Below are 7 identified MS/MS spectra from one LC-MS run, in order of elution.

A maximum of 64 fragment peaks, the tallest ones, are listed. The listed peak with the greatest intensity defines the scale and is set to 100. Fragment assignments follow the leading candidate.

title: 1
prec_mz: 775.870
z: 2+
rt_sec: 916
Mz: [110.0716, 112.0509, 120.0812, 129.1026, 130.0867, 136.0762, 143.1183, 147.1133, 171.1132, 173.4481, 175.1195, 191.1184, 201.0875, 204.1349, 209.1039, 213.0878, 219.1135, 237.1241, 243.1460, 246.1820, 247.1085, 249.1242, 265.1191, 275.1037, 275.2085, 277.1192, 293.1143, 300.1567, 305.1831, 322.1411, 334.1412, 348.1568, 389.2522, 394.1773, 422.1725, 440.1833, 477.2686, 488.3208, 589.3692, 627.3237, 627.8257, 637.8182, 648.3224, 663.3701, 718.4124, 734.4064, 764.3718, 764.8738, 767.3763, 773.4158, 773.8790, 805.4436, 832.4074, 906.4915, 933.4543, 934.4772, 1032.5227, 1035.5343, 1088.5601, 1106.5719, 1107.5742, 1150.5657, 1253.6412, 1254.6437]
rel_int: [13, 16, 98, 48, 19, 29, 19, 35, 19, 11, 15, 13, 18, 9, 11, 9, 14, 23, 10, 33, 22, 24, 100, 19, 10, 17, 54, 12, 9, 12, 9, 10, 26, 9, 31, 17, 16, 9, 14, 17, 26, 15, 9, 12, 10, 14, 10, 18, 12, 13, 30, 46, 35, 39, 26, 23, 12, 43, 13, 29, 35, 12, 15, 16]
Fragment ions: y_1+ +K at 147.1133, y_2+ +V at 246.1820, y_10+ at 1088.5601, y_12++ +GE at 637.8182, b_2+ +FE at 277.1192, b_3+ +G at 334.1412, y_1-H2O+ at 129.1026, y_1-NH3+ at 130.0867, a_2+ at 249.1242, imm F at 120.0812
ID: FEGEGENEKGIDVK, good, 90%
Bond coverage: 5 of 13
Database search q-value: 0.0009

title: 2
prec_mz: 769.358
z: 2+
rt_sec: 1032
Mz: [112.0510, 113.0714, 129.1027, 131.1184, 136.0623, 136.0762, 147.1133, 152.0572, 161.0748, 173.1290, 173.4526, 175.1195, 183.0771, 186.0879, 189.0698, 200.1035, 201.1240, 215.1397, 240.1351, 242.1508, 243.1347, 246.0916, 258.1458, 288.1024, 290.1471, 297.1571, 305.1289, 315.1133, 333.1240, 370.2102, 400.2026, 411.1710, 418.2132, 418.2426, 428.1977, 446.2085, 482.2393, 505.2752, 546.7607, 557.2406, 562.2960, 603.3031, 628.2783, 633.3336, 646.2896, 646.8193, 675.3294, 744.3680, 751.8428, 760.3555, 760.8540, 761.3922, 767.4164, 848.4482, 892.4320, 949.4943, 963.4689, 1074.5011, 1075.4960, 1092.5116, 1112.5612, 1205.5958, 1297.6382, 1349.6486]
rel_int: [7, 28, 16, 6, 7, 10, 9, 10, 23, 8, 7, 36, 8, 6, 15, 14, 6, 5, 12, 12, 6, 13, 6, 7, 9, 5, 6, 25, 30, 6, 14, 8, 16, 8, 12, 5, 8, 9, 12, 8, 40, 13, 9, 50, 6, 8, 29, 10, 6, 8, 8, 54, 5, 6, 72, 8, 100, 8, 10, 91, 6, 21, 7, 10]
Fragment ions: y_1+ +R at 175.1195, y_2+ +D at 290.1471, y_3+ +K at 418.2426, y_4+ +S at 505.2752, y_5+ +G at 562.2960, y_6+ +A at 633.3336, y_7+ +Q at 761.3922, y_8+ +M at 892.4320, y_9+ +A at 963.4689, y_9++ at 482.2393, y_10+ +E at 1092.5116, y_10++ at 546.7607, y_11+ +I at 1205.5958, y_11++ at 603.3031, y_12++ +S at 646.8193, y_13+ +G at 1349.6486, y_13++ at 675.3294, b_2+ +GM at 189.0698, b_3+ +G at 246.0916, b_4+ +S at 333.1240, b_5+ +I at 446.2085, b_7+ +EA at 646.2896, y_7-NH3+ at 744.3680, y_10-H2O+ at 1074.5011, y_10-NH3+ at 1075.4960, b_4-H2O+ at 315.1133, b_5-H2O+ at 428.1977, b_6-H2O+ at 557.2406, b_7-H2O+ at 628.2783, a_2+ at 161.0748, a_4+ at 305.1289, a_5+ at 418.2132, precursor-H2O++ at 760.3555, precursor-NH3++ at 760.8540, internal SI-CO at 173.1290, internal QA at 200.1035, internal SI at 201.1240, internal IE-CO at 215.1397, internal GSI-H2O at 240.1351, internal IE at 243.1347, internal GSI at 258.1458
ID: GMGSIEAMQAGSKDR, firm, 99%
Bond coverage: 13 of 14
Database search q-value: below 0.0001
Further peaks fit a co-eluting peptide: LQGQYTSGASSIAQK [z=2] - y_1+ at 147.1133, b_2+ at 242.1508, y_9+ at 848.4482, y_10+ at 949.4943, y_11+ at 1112.5612, y_13+ at 1297.6382

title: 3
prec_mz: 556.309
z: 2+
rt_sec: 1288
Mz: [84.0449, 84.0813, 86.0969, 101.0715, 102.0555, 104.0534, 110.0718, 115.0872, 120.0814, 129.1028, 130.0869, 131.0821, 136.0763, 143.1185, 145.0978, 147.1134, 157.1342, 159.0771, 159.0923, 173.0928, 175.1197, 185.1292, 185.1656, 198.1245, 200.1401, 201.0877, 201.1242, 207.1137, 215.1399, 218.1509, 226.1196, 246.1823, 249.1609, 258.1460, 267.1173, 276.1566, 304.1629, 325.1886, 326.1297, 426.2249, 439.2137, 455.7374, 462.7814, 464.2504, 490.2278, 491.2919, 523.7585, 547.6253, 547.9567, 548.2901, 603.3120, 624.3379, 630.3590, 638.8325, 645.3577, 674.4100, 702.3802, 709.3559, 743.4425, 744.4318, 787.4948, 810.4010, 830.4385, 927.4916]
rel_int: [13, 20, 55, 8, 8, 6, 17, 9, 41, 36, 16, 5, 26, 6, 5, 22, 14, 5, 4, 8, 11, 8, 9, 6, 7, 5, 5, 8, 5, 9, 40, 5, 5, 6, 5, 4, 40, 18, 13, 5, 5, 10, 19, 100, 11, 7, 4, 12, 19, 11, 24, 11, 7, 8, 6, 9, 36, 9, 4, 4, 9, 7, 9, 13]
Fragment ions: y_1+ +R at 175.1197, y_2+ +E at 304.1629, y_4+ +AD at 490.2278, y_5+ +I at 603.3120, y_6+ +V at 702.3802, y_7+ +Q at 830.4385, y_8+ +P at 927.4916, y_8++ at 464.2504, b_2+ +LA at 185.1292, y_8-NH3++ at 455.7374, a_2+ at 157.1342, internal PQV at 325.1886, internal PQVIAD at 624.3379, imm E-H2O at 84.0449, imm L/I at 86.0969, imm Q at 101.0715, imm E at 102.0555
ID: LAPQVIADER, firm, 99%
Bond coverage: 7 of 9
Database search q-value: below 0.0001

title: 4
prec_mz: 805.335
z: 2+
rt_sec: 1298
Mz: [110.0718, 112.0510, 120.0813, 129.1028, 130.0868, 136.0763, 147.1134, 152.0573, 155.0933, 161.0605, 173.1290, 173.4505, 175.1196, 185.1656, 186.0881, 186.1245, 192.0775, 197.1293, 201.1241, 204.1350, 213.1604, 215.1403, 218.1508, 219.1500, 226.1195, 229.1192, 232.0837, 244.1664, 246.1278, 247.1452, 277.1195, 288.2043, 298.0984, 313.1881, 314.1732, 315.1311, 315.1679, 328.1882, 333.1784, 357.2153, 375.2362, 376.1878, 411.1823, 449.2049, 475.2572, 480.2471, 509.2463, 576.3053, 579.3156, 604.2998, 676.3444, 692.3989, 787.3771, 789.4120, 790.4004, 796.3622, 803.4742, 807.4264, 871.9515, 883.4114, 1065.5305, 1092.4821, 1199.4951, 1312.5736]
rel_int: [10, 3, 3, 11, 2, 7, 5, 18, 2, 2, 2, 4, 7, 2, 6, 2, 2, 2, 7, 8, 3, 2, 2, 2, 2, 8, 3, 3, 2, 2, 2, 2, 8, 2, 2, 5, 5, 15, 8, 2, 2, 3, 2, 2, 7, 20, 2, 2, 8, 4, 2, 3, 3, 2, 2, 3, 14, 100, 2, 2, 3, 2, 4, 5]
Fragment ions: y_1+ +R at 175.1196, y_4+ +YGN at 509.2463, y_7+ +SAE at 796.3622, y_10+ +GC(+57.02)W at 1199.4951, y_11+ +I at 1312.5736, b_2+ +HC(+57.02) at 298.0984, b_3+ +I at 411.1823, imm H at 110.0718, imm Y at 136.0763
ID: HC(+57.02)IGC(+57.02)WSAEYGNR, good, 90%
Bond coverage: 5 of 12
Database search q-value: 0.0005

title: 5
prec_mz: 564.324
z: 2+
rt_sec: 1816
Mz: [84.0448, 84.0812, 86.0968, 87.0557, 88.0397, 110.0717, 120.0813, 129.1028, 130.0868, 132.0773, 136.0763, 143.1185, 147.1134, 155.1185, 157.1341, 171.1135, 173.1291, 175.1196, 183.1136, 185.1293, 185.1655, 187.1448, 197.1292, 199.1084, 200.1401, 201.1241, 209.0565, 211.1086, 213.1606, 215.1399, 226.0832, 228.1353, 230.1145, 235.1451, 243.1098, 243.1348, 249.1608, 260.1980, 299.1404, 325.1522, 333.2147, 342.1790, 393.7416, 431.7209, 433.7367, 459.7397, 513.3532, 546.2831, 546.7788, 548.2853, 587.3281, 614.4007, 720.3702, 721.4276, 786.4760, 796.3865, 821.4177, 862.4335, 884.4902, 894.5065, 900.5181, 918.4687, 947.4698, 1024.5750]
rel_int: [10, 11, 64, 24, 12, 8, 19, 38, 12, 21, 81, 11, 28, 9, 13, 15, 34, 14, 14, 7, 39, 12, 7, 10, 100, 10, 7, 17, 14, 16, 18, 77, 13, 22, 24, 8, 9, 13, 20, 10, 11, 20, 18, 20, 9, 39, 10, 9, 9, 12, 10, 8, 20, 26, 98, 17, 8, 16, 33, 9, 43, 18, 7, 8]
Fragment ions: y_1+ +K at 147.1134, y_3+ +SV at 333.2147, y_8+ at 786.4760, y_8++ at 393.7416, y_9+ +N at 900.5181, b_2+ +NL at 228.1353, b_3+ +N at 342.1790, y_1-H2O+ at 129.1028, y_1-NH3+ at 130.0868, b_2-NH3+ at 211.1086, b_3-NH3+ at 325.1522, a_1+ at 87.0557, a_2+ at 200.1401, imm K-NH3 at 84.0812, imm L/I at 86.0968
ID: NLNPTAAISVK, good, 90%
Bond coverage: 4 of 10
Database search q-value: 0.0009

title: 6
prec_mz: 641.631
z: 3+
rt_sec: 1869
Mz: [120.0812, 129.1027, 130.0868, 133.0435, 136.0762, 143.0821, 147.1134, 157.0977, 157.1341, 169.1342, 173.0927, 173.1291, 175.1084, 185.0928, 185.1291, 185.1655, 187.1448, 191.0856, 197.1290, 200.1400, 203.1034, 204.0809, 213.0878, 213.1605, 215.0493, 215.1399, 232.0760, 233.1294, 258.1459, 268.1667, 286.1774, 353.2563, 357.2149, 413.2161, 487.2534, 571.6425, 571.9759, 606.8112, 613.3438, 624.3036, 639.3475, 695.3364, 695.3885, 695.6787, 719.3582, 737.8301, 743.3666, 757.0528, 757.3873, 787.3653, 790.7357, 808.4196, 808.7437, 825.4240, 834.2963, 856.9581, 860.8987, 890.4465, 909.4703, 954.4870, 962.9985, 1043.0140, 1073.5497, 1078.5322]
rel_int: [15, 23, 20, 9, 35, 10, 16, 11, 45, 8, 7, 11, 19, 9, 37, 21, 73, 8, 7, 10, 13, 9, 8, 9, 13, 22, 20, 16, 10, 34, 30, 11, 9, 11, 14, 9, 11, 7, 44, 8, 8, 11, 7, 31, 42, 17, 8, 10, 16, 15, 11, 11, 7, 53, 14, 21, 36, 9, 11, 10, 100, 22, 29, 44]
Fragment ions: y_1+ +K at 147.1134, y_13++ at 737.8301, y_14++ +V at 787.3653, y_15++ +F at 860.8987, b_2+ +TT at 203.1034, y_1-H2O+ at 129.1027, y_1-NH3+ at 130.0868, y_2-H2O+ at 258.1459, y_3-H2O+ at 357.2149, b_2-H2O+ at 185.0928, a_2+ at 175.1084, imm F at 120.0812, imm C(cam) at 133.0435
ID: TTFVC(+57.02)DHDGTVTDVVEK, good, 90%
Bond coverage: 4 of 16
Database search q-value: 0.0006

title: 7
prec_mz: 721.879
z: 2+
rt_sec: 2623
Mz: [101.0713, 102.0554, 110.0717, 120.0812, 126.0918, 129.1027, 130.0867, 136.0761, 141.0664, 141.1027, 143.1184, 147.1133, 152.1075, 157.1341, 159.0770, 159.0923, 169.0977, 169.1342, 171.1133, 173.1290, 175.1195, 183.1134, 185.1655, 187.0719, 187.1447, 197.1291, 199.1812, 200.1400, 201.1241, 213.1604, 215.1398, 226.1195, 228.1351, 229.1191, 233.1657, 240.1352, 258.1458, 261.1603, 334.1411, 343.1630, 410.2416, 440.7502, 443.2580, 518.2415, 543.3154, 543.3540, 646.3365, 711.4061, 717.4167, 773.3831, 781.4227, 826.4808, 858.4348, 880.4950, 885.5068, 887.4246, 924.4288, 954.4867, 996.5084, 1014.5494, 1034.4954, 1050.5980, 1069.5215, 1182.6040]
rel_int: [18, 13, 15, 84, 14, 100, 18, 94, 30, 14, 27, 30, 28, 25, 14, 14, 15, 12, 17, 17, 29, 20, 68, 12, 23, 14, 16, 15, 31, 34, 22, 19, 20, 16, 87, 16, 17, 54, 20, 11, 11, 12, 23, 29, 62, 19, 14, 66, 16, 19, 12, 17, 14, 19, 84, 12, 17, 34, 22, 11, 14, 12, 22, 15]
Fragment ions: y_1+ +K at 147.1133, y_5+ at 543.3154, y_7+ +PA at 711.4061, y_9+ +NE at 954.4867, y_10+ +D at 1069.5215, y_11+ +I at 1182.6040, b_2+ +LF at 261.1603, y_1-H2O+ at 129.1027, y_1-NH3+ at 130.0867, y_2-H2O+ at 258.1458, a_2+ at 233.1657, internal APG at 226.1195, internal IDN at 343.1630, imm E at 102.0554, imm F at 120.0812
ID: LFIDNEPAPGIEK, firm, 99%
Bond coverage: 6 of 12
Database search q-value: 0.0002

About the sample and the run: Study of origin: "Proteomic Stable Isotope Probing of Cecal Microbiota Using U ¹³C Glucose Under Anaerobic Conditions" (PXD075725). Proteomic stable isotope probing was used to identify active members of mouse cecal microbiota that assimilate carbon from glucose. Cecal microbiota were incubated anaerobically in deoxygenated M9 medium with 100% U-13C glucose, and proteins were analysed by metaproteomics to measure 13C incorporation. Sample conditions: organism: mouse cecal microbiota; treatment: 100% U-13C glucose labelling; medium: deoxygenated M9 medium with 0.3 g/L sodium thioglycolate; setting: anaerobic incubation. Proteins were cut into peptides with trypsin. Acquisition: HCD on Orbitrap Fusion Lumos.